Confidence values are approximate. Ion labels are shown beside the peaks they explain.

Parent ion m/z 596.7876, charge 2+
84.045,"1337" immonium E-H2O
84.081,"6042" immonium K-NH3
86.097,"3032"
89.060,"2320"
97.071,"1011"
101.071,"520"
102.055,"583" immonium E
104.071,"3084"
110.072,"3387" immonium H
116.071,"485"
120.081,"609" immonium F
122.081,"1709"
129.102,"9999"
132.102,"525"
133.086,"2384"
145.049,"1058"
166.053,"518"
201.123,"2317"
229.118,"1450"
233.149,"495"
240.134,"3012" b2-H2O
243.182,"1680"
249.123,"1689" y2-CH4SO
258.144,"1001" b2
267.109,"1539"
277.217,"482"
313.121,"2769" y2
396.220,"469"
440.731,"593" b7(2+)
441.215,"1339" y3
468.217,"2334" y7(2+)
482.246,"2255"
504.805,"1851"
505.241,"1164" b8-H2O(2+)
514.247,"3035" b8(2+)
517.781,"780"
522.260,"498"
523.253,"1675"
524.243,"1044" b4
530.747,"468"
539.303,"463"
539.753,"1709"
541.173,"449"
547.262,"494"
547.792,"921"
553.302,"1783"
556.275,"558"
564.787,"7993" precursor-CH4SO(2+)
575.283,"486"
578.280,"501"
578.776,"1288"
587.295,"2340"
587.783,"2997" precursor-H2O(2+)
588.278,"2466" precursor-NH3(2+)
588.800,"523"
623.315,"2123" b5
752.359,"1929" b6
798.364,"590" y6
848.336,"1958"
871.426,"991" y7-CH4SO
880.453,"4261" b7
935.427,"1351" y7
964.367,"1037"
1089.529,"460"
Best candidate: KEHEVEKM[Oxidation]F, probability 0.99
Chemical formula: C52H81N13O17S
Calculated monoisotopic mass: 1191.5594 Da
Mass error: +1.0 ppm
Cleavages seen: 7 of 8
Organism: Homo sapiens
Measured neutral mass: 1191.561 Da

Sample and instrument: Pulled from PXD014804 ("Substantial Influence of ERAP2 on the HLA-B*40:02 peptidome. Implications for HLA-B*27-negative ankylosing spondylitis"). Source species: Homo sapiens. The spectra come from peptides that were not subjected to protease digestion. For these measurements the instrument was Q Exactive and fragmentation was done by HCD.